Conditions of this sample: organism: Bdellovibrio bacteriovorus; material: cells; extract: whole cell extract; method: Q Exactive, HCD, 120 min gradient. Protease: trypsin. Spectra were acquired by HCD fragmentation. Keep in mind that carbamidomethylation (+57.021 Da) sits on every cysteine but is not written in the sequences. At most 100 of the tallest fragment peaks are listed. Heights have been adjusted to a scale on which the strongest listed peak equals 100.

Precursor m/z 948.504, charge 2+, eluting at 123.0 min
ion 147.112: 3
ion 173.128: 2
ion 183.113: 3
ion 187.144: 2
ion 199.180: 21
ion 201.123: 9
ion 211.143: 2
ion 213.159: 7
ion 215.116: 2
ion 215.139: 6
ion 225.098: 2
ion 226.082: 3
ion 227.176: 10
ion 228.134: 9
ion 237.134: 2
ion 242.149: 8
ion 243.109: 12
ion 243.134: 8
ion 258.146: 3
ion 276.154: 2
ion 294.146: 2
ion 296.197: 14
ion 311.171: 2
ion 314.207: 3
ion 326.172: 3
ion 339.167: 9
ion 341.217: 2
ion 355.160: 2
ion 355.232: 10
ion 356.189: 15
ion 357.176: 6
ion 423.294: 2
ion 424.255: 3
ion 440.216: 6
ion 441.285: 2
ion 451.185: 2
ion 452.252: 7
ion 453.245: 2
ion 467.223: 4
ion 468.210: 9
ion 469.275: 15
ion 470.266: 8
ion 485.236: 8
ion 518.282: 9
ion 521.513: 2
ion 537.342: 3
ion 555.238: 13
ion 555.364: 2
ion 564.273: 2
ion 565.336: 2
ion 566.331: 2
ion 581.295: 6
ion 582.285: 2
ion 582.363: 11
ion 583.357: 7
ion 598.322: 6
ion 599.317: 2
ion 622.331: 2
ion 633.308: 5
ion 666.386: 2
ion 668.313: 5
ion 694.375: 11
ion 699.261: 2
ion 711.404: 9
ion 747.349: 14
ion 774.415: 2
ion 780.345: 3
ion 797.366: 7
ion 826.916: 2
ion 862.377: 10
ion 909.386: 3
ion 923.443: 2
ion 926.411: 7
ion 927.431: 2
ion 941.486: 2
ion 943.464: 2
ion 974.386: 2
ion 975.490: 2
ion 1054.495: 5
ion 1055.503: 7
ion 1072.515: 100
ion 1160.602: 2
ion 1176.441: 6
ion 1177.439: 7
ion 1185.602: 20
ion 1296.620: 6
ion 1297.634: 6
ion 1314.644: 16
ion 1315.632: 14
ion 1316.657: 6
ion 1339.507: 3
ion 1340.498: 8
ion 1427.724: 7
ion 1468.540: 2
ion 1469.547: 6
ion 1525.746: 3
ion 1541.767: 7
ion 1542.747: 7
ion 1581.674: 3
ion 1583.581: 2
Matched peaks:
mz,ion
147.11,y1 +K
276.15,y2 +E
518.28,y4 +LE
633.31,y5 +D
747.35,y6 +N
862.38,y7 +D
1072.52,y9 +PI
1185.60,y10 +I
1314.64,y11 +E
1427.72,y12 +L
1541.77,y13 +N
227.18,b2 +II
355.23,b3 +Q
469.28,b4 +N
582.36,b5 +L
711.40,b6 +E
258.15,y2-H2O
1054.50,y9-H2O
1296.62,y11-H2O
452.25,b4-NH3
565.34,b5-NH3
694.38,b6-NH3
199.18,a2
441.29,a4
211.14,IP internal
215.12,QN-CO internal
215.14,LE-CO internal
228.13,NL internal
242.15,IQ internal
243.11,QN internal
243.13,LE internal
326.17,PID internal
339.17,NLE-H2O internal
357.18,NLE internal
440.22,PIDN internal
485.24,QNLE internal
555.24,PIDND internal
1297.63,y11-H2O iso1
Suggested sequence: IIQNLEIPIDNDLEEK (secure, 99%)
Mods: none; Chemical formula: C83H138N20O30; Bond coverage: 12 of 15; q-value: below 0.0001; Precursor neutral mass: 1894.993 Da; Residues whose order the peaks leave open: P8-I9, L13-E14